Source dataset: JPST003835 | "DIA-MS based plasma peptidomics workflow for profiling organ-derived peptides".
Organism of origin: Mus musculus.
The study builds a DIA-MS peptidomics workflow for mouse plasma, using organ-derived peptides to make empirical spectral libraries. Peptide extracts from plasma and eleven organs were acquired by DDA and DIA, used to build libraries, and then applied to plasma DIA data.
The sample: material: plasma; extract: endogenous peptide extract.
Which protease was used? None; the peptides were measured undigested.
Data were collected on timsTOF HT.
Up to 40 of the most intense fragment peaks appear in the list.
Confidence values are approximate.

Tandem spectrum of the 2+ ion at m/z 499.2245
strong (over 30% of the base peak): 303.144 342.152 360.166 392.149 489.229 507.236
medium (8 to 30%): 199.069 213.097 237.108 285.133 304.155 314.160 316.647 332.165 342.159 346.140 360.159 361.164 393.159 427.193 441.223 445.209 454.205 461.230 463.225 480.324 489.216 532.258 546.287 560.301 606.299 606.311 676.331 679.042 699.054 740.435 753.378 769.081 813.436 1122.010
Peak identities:
285.133: y2-H2O
303.144: y2
342.159: y3-H2O
360.166: y3
392.149: b3
441.223: VFGH internal
507.236: y4
606.299: y5
753.378: y6
What it could be:
1. EDFVFGHF - almost certain, 99%
Molecular formula: C49H60N10O13; Calculated mass: 996.4341 Da; Intensity explained: 42%; Backbone bonds with an ion: 5 of 7; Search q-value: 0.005